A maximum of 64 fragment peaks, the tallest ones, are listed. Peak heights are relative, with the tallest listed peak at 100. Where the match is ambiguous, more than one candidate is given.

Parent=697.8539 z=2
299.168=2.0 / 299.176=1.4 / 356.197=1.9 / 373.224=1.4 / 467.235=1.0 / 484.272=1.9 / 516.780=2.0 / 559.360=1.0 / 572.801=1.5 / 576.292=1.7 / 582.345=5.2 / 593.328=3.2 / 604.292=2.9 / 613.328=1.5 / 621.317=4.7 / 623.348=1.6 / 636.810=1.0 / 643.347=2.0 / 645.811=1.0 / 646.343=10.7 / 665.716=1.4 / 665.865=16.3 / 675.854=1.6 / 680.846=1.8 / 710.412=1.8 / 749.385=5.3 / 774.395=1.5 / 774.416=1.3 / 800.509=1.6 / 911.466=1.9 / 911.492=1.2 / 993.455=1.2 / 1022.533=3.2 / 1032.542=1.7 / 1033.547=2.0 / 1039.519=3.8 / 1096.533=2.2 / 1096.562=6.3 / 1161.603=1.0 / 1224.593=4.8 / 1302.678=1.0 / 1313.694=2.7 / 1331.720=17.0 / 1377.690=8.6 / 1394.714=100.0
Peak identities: {"b2": 299.168, "b3": 356.197, "b4-NH3": 467.235, "b5-NH3": 604.292, "b5": 621.317, "y5": 646.343, "b6": 749.385, "y6": 774.395, "y7": 911.466, "b8": 993.455, "y9-CH4SO": 1032.542, "y9-CH4SO isotope": 1033.547, "y8": 1039.519, "y9": 1096.533, "y10": 1224.593}
First choice: [Carbamidomethyl]-LQGQHQPM[Oxidation]QVR, very likely, 90%
Elemental formula: C57H95N21O18S; Intensity explained: 20%; Cleavages seen: 7 of 10; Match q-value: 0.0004; Measured neutral mass: 1393.693 Da; Residues the ladder does not order: P7-M8, Q9-R11

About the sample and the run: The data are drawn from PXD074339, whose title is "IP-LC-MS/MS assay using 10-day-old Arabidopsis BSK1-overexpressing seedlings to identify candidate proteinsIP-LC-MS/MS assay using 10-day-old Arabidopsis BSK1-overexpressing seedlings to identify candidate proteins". This one is from Arabidopsis thaliana. The sample: material: seedlings; time: 10 days; extract: anti-GFP immunoprecipitation. Proteolytic enzyme: trypsin. Instrument: timsTOF Pro; fragmentation: CID.